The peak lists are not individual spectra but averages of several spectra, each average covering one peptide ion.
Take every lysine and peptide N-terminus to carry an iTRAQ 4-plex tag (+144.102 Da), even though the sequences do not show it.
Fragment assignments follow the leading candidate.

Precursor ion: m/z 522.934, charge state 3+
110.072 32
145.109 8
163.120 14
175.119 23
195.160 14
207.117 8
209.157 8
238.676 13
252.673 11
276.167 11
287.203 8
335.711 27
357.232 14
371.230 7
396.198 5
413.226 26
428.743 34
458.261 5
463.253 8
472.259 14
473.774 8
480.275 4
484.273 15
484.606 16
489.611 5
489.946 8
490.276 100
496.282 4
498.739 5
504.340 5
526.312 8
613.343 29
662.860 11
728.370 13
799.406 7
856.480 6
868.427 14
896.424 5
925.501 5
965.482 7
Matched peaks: 110.072: Imm-H, 145.109: cleaved tag, 175.119: y1, 207.117: y3²⁺, 209.157: b1²⁺, 252.673: b2²⁺, 276.167: y2, 335.711: b4-H3PO4²⁺, 371.230: b5-H3PO4²⁺, 396.198: y3-NH3, 413.226: y3, 428.743: b6-H3PO4²⁺, 472.259: b7-H3PO4²⁺, 490.276: precursor-H3PO4³⁺, 504.340: b2, 526.312: y4, 613.343: y5, 728.370: y6, 799.406: y7, 856.480: b6-H3PO4, 868.427: y8-H3PO4, 965.482: y9-H3PO4
Peptide matches:
1. KSPS[+79.9663]ADSIHTR 99%
Molecular formula: C57[13C]6H108N19[15N]2O23P
Calculated monoisotopic mass: 1565.7807 Da
Bonds covered: 9 of 10
Organism: Mus musculus

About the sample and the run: The sample was taken from Mus musculus. Fragmentation used: HCD.